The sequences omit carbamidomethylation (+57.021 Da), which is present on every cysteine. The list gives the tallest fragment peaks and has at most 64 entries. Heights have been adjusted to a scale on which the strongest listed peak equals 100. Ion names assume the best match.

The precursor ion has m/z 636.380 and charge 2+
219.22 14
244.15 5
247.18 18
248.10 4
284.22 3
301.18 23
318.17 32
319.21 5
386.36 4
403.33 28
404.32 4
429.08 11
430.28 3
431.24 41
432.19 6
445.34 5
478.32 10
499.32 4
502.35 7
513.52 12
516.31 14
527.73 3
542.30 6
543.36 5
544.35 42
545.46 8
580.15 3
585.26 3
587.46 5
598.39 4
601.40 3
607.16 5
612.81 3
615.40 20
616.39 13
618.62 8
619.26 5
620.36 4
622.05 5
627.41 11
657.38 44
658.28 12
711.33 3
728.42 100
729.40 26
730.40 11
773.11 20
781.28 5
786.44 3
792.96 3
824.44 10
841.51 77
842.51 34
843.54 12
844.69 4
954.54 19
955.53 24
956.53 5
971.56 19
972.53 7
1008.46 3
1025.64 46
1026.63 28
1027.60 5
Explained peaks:
- 244.15: y2
- 301.18: y3
- 542.30: y5
- 657.38: y6
- 728.42: y7
- 841.51: y8
- 954.54: y9
- 1025.64: y10
- 513.52: y10 2+
- 247.18: b2
- 318.17: b3
- 431.24: b4
- 544.35: b5
- 615.40: b6
- 843.54: b8
- 971.56: b9
- 284.22: y3-NH3
- 711.33: y7-NH3
- 824.44: y8-NH3
- 219.22: a2
- 403.33: a4
- 516.31: a5
- 627.41: parent-H2O 2+
- 432.19: b4 13C
- 545.46: b5 13C
- 658.28: y6 13C
- 729.40: y7 13C
- 842.51: y8 13C
- 844.69: b8 13C
- 972.53: b9 13C
- 1026.63: y10 13C
Possible sequences:
1. FVAILADLQGPK | high
Calculated mass: 1270.7285 Da | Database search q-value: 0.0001 | Precursor neutral mass: 1270.745 Da

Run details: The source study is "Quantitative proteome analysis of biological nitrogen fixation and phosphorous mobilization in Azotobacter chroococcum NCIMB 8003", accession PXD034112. Sample details: organism: Azotobacter chroococcum; strain: NCIMB 8003; material: cells. Enzymatic digestion was performed using trypsin. Instrument and fragmentation method: Orbitrap Fusion, CID. Fragment tolerance: 0.5 m/z.